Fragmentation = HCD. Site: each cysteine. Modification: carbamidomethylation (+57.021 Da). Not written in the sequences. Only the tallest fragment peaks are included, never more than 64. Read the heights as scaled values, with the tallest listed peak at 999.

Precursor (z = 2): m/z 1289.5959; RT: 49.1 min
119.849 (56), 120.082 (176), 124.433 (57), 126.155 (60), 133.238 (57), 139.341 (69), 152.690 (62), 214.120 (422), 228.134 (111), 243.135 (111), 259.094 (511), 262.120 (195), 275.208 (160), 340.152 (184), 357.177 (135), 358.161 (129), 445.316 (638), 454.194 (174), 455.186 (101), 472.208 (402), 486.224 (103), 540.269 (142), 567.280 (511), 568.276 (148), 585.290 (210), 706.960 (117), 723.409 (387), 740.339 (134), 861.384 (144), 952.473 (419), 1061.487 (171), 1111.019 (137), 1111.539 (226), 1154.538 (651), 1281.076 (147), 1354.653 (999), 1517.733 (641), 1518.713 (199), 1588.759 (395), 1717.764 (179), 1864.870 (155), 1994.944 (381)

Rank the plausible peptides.
EEVNIEFEAYSLSDNDYDGIKK
Confidence: 0.99

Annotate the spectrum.
y12 = 1354.653, y10 = 1154.538, y13 = 1517.733, y4 = 445.316, b2 = 259.094, b5-H2O = 567.280, int(VN) = 214.120, y8 = 952.473, b4 = 472.208, y14 = 1588.759, y6 = 723.409, b5 = 585.290, b3-H2O = 340.152, imm(F) = 120.082, b4-H2O = 454.194, b9 = 1061.487, y2 = 275.208, y16 = 1864.870, precursor-NH3²⁺ = 1281.076, y19²⁺ = 1111.019, int(NIE) = 357.177, b3 = 358.161, int(IE) = 243.135, int(NI) = 228.134, b4-NH3 = 455.186